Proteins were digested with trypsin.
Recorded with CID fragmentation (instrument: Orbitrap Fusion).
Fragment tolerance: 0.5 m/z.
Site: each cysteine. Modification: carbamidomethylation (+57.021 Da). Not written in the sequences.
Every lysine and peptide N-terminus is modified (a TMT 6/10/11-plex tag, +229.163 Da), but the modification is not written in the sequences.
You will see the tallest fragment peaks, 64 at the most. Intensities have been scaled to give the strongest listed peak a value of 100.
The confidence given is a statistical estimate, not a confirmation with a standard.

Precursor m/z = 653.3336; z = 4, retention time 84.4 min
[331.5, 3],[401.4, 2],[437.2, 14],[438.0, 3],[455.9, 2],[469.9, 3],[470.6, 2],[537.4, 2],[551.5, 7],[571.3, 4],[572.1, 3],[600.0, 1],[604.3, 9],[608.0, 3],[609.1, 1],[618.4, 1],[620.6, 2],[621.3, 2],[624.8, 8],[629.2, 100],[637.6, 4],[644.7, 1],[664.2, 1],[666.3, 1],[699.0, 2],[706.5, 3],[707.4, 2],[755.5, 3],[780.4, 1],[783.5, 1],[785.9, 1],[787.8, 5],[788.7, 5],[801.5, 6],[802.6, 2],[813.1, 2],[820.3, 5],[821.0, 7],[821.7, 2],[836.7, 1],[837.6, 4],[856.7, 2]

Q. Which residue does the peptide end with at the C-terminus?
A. Arginine, symbol R.

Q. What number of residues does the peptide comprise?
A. Residues: 17.

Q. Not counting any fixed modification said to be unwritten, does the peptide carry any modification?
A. Yes. Modification list: phosphorylation on S12.

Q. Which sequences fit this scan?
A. FSVTHHYLVQES[Phospho]PDKER
Chance of being right: 0.99

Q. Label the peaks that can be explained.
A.
437.2 y5++
469.9 b6++
604.3 y12+++
608.0 b8++
629.2 precursor-H3PO4++++
706.5 y10-H3PO4++
755.5 y10++
801.5 b5
802.6 b5 13C

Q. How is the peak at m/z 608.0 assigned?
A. The peak at m/z 608.0 is the ion b8++, which here means the first 8 residues (FSVTHHYL), charge 2+.